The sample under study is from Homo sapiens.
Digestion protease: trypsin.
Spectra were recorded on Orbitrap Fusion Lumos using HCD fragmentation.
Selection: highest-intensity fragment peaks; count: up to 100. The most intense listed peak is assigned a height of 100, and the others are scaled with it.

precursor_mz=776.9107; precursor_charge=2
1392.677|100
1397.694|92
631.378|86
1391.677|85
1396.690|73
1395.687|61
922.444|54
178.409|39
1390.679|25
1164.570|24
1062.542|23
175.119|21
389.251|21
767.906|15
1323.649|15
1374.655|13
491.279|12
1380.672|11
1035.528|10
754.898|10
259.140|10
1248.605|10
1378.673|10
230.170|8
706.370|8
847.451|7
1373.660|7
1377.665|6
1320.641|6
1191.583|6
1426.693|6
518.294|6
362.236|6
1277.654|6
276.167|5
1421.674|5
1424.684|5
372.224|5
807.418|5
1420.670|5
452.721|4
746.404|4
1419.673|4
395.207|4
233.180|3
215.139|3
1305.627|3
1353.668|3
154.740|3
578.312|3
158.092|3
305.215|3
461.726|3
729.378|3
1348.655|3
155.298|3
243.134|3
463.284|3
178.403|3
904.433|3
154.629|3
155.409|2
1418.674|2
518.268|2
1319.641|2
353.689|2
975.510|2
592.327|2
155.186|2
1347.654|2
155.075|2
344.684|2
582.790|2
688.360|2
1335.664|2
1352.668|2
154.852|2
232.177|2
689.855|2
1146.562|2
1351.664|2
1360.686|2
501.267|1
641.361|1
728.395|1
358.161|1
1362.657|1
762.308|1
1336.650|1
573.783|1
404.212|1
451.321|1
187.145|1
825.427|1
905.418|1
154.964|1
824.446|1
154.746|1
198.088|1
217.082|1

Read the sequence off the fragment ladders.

Precursor m/z 776.9107, charge 2+, neutral mass 1551.807 Da.

In the y series, reading runs from the C-terminus and begins at water plus a proton (19.018):
y1 175.119: +156.101 = R
y2 276.167: +101.048 = T
y3 389.251: +113.084 = L/I
y4 518.294: +129.043 = E
y5 631.378: +113.084 = L/I
y6 746.404: +115.026 = D
y7 847.451: +101.047 = T
y8 975.510: +128.059 = Q
y9 1062.542: +87.032 = S
y10 1191.583: +129.041 = E
The whole peptide (MH+) lies 361.23 above the last y ion, matching G with the terminal +304.21

Here is the b series, read from the N-terminus and starting from a proton (1.007):
b1 362.236: +361.229 = G with the terminal +304.21
b2 491.279: +129.043 = E
b3 578.312: +87.033 = S
b4 706.370: +128.058 = Q
b5 807.418: +101.048 = T
b6 922.444: +115.026 = D
b7 1035.528: +113.084 = L/I
b8 1164.570: +129.042 = E
b9 1277.654: +113.084 = L/I
Remainder from the last b ion to MH+ minus water: 257.15 = a gap that may be R + T (this step gives no order)

We match the spectrum to [+304.2071]-GESQTDIEITR, calculated mass 1551.807 Da. The masses do not tell L from I, so that choice is not read from the ladders.

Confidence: confident, 99%
Assignments:
158.092	y(1)-NH3
175.119	y(1)
259.140	y(2)-NH3
276.167	y(2)
305.215	intact tag
358.161	DIE internal
362.236	b(1)
372.224	y(3)-NH3
389.251	y(3)
463.284	a(2)
491.279	b(2)
501.267	y(4)-NH3
518.294	y(4)
578.312	b(3)
631.378	y(5)
688.360	b(4)-H2O
706.370	b(4)
728.395	y(6)-H2O
729.378	y(6)-NH3
746.404	y(6)
767.906	p-H2O^2
807.418	b(5)
847.451	y(7)
904.433	b(6)-H2O
905.418	b(6)-NH3
922.444	b(6)
975.510	y(8)
1035.528	b(7)
1062.542	y(9)
1146.562	b(8)-H2O
1164.570	b(8)
1191.583	y(10)
1277.654	b(9)
1360.686	b(10)-H2O